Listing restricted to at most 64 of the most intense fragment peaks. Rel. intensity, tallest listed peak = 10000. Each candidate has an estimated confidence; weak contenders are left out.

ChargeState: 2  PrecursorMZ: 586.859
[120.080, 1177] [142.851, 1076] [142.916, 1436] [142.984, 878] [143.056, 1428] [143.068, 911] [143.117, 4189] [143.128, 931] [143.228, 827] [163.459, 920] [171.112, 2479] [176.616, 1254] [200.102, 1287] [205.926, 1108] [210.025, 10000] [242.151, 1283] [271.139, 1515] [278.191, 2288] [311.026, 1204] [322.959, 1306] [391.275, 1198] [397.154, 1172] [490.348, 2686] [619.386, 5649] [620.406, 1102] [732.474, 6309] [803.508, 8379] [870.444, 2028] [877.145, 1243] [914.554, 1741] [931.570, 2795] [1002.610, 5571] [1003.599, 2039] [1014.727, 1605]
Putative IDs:
- AVAQALEVIPR[+6.0201] [firm, 99%]
PTMs: a heavy SILAC label on R11 | Theoretical neutral mass: 1171.7020 Da | Protein's organism: Homo sapiens
Fragment annotation: y2 = 278.191, y3 = 391.275, y4 = 490.348, y5 = 619.386, y6 = 732.474, y7 = 803.508, y8 = 931.570, y9 = 1002.610, b2 = 171.112, b3 = 242.151, y8-17 = 914.554, a2 = 143.117, int(AQ) = 200.102, int(AQA) = 271.139

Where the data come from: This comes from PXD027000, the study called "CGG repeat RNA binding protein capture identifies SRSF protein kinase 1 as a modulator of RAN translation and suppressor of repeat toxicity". Taxon: Homo sapiens. The enzyme used for digestion was trypsin. The instrument was Orbitrap Fusion, and the fragmentation method was HCD.